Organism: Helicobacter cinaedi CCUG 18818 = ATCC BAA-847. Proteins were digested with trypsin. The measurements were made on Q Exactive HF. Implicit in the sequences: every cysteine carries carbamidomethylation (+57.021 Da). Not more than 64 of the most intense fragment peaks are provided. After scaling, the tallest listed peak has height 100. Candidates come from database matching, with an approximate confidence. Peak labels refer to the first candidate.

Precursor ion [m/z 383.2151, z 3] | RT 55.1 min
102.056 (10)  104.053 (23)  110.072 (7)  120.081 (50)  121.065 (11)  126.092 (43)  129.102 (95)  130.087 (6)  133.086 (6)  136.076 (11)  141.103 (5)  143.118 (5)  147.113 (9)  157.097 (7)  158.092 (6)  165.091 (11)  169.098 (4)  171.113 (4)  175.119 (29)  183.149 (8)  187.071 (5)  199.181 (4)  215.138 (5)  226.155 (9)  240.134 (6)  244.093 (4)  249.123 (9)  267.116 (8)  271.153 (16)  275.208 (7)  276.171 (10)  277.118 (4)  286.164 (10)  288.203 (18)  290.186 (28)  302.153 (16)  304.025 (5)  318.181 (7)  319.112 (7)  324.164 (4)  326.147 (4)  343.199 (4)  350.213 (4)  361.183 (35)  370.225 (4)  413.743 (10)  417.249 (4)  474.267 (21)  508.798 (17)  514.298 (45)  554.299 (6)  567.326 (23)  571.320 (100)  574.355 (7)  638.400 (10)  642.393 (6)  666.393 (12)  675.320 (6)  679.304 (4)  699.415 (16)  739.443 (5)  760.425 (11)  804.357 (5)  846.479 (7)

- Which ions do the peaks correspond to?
  175.119: y1 +R; 361.183: y3 +GE; 474.267: y4 +L; 571.320: y5 +P; 286.164: y5++; 699.415: y6 +K; 350.213: y6++; 846.479: y7 +F; 508.798: y8++ +K(+42.01); 302.153: b2 +MK(+42.01); 158.092: y1-NH3; 554.299: y5-NH3; 102.056: immonium E; 104.053: immonium M; 120.081: immonium F; 126.092: immonium K(ac)-NH3; 143.118: immonium K(ac)

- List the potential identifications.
  MK(+42.01)FKPLGER
Estimated confidence: fairly confident
Not ruled out: (+42.01)-MKFKPLGER (doubtful)
Localization is not certain.

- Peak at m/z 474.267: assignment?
  m/z: 474.267 | Ion: y4 | Description: the last 4 residues (LGER), charge 1+